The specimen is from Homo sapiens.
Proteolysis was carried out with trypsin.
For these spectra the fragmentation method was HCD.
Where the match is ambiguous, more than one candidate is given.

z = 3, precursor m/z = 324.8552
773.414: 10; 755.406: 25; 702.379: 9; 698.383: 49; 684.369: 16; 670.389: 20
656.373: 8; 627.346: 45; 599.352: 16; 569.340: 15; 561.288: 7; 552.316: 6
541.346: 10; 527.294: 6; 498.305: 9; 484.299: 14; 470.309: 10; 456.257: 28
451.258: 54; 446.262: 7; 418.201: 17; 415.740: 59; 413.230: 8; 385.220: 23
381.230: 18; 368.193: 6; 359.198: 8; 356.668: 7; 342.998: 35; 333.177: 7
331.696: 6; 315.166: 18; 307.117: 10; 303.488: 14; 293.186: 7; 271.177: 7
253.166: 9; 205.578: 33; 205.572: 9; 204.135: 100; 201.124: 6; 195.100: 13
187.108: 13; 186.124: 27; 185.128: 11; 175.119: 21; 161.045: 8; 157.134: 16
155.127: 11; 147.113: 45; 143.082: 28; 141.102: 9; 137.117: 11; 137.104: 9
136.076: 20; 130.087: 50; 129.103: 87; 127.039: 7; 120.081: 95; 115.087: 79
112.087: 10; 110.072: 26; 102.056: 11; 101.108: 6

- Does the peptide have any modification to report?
  No modifications to list.

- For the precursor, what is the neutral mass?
  It is 971.544 Da, since (m/z − 1.00728) × 3 gives that value.

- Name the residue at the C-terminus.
  K, that is, lysine.

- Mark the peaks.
  147.11 -> y1+ +K; 204.14 -> y2+ +G; 333.18 -> y3+ +E; 446.26 -> y4+ +I; 561.29 -> y5+ +D; 359.20 -> y6++ +R; 415.74 -> y7++ +I; 451.26 -> y8++ +A; 143.08 -> b2+ +AA; 527.29 -> b5+ +IRD; 129.10 -> y1-H2O+; 130.09 -> y1-NH3+; 186.12 -> y2-H2O+; 187.11 -> y2-NH3+; 315.17 -> y3-H2O+; 115.09 -> a2+; 385.22 -> int IRD; 456.26 -> int AIRD; 498.31 -> int IRDI; 101.11 -> imm. K; 102.06 -> imm. E; 112.09 -> imm. R-NH3

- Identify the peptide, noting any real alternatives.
  AAIRDIEGK (prob. 0.99)

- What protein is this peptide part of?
  Structural maintenance of chromosomes protein 4 (SMC4, Q9NTJ3), residues 539 to 547.

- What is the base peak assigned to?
  m/z 204.135, ion y2+, the last 2 residues (GK), charge 1+.

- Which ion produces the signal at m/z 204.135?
  The m/z 204.135 peak is y2+, meaning the last 2 residues (GK), charge 1+.